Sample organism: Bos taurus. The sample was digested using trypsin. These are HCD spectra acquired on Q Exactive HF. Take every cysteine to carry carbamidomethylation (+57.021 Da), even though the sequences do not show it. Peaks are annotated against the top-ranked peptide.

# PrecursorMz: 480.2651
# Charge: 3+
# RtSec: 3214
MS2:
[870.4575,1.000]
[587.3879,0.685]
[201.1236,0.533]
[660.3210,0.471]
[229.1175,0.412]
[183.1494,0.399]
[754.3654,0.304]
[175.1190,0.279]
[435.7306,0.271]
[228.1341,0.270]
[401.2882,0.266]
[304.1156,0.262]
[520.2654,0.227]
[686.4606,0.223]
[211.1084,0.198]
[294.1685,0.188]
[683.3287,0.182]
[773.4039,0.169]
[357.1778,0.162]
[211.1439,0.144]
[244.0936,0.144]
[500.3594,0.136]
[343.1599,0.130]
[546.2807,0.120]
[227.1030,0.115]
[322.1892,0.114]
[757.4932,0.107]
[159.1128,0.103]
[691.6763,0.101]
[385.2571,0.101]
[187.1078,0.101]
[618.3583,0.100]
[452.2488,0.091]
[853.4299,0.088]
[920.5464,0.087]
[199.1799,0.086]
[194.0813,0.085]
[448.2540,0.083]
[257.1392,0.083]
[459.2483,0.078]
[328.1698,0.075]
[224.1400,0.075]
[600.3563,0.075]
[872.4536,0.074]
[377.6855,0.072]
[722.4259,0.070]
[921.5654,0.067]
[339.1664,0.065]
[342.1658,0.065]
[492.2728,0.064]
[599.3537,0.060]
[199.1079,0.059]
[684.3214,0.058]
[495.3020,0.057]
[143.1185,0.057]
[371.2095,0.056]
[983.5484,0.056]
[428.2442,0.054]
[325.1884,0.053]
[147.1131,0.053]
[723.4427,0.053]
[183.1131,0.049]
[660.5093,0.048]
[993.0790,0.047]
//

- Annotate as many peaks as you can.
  {"y7": 870.4575, "y5": 660.3210, "y1": 175.1190, "y7 2+": 435.7306, "b2": 228.1341, "b2-NH3": 211.1084, "y6": 773.4039, "QDI internal": 357.1778, "b3": 343.1599, "y4": 546.2807, "y2": 322.1892, "y7-NH3": 853.4299, "y3": 459.2483, "y8 2+": 492.2728, "y8": 983.5484, "PIN internal": 325.1884}

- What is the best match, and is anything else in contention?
  VQDIIPINSHFR
How sure: near certain
Not ruled out: none in contention
Further peaks fit a co-eluting peptide: RHPEYAVSVLLR, charge 3, m/z 480.61; its peaks: b2 294.1685, y3 401.2882, b4 520.2654, y5 587.3879, b5 683.3287, y6 686.4606, b6 754.3654, y7 757.4932